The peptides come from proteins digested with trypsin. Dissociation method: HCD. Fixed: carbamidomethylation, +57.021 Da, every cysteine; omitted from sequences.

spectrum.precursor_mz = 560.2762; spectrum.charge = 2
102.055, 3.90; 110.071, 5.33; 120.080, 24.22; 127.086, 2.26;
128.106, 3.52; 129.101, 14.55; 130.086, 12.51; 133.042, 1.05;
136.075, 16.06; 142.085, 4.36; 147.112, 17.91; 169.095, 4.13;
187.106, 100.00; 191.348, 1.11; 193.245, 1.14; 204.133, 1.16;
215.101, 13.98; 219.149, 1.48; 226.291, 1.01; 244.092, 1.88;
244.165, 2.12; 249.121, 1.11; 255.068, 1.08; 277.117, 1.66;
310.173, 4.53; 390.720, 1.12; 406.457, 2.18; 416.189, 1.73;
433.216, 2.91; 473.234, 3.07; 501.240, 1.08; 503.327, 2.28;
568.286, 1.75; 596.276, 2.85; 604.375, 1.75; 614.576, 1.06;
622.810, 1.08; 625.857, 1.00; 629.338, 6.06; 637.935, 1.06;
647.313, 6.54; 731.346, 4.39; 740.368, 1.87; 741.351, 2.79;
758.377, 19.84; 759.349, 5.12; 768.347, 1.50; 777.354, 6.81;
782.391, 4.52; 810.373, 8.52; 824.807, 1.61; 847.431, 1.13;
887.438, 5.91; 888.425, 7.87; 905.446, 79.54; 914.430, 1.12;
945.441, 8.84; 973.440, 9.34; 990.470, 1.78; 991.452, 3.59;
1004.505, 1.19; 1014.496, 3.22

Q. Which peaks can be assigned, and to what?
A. y1 +K at 147.112, y2 +Y at 310.173, y3 +Y at 473.234, y4 +R at 629.338, y5 +E at 758.377, y6 +F at 905.446, y7 +V at 1004.505, b2 +DV at 215.101, b5 +FER at 647.313, b6 +Y at 810.373, b7 +Y at 973.440, y1-H2O at 129.101, y1-NH3 at 130.086, y5-H2O at 740.368, y5-NH3 at 741.351, y6-H2O at 887.438, y6-NH3 at 888.425, a2 at 187.106, a7 at 945.441, int(FE-CO) at 249.121, int(FE) at 277.117, int(FER) at 433.216, int(FERY) at 596.276, imm(E) at 102.055, imm(F) at 120.080, imm(Y) at 136.075

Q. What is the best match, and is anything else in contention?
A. DVFERYYK (almost certain)